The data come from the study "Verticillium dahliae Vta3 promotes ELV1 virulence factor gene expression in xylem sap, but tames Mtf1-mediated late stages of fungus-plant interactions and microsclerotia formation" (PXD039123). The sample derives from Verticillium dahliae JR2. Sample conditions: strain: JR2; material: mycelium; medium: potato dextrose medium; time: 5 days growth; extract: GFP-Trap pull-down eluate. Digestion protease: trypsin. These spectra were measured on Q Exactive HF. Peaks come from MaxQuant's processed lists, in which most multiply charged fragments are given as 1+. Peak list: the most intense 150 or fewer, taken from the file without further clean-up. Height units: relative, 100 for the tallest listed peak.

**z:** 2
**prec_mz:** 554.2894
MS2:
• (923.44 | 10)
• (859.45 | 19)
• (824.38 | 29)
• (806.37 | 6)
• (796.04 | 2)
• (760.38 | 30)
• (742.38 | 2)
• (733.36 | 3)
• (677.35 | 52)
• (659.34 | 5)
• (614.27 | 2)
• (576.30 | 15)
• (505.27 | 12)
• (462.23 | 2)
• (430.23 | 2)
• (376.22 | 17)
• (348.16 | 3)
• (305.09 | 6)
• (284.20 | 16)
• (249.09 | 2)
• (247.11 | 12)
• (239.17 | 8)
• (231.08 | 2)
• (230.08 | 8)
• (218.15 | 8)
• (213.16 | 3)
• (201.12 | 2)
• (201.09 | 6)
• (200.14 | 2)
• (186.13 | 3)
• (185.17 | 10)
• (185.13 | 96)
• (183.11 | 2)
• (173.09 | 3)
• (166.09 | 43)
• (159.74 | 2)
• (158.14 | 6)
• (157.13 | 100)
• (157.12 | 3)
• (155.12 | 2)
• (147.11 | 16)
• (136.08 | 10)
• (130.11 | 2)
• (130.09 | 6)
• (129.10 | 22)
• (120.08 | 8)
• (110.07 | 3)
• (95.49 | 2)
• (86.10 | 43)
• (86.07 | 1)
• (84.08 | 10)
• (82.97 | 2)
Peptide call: ALVM(ox)TAEASAK
Match confidence: high, 99%
Modifications: oxidation on M4; Molecular formula: C46H82N12O17S; Theoretical neutral mass: 1106.5642 Da; Error: +0.1 ppm; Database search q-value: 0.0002; Organism: Verticillium dahliae
Fragment ions: 147.11 (y1); 218.15 (y2); 376.22 (y4); 505.27 (y5); 576.30 (y6); 677.35 (y7); 824.38 (y8); 923.44 (y9); 462.23 (y9^2); 185.13 (b2); 284.20 (b3); 129.10 (y1-H2O); 130.09 (y1-NH3); 200.14 (y2-H2O); 201.12 (y2-NH3); 659.34 (y7-H2O); 760.38 (y8-CH4SO); 806.37 (y8-H2O); 859.45 (y9-CH4SO); 430.23 (y9-CH4SO^2); 157.13 (a2); 173.09 (internal TA); 185.17 (internal LV-CO); 201.09 (internal AE); 213.16 (internal LV); 231.08 (internal M(ox)T-H2O); 247.11 (internal VM(ox)); 249.09 (internal M(ox)T); 348.16 (internal VM(ox)T); 84.08 (K-NH3 immonium); 86.10 (L/I immonium); 130.11 (y1-H2O M+1); 158.14 (a2 M+1); 186.13 (b2 M+1)